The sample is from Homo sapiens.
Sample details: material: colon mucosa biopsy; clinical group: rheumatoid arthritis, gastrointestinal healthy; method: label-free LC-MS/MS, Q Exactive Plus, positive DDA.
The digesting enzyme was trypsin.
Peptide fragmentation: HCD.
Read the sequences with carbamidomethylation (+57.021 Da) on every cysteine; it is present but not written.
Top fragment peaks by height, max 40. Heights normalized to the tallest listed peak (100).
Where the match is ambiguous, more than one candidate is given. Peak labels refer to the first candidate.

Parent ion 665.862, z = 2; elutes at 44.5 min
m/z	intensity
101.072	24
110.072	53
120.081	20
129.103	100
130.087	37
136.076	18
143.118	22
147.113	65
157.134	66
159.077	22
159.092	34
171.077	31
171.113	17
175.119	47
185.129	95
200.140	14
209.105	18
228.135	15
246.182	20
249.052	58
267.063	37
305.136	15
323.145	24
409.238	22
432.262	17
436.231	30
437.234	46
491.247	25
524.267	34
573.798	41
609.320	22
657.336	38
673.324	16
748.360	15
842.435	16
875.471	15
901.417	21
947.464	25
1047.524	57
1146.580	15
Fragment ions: 147.113 (y1); 246.182 (y2); 432.262 (y3); 875.471 (y7); 1047.524 (y9); 524.267 (y9^2); 573.798 (y10^2); 609.320 (y11^2); 185.129 (b2); 129.103 (y1-18); 130.087 (y1-17); 157.134 (a2); 143.118 (internal-AV-28); 171.113 (internal-AV); 228.135 (internal-AVG); 159.092 (imm(W))
Match: LAVGDNNSKWVK
P(correct): 99%
Also possible: none found
Mods: none; Chemical formula: C59H95N17O18; Share of listed intensity explained: 50%; Protein match: Ras GTPase-activating-like protein IQGAP1 (IQGAP1, P46940); Protein positions: 676-687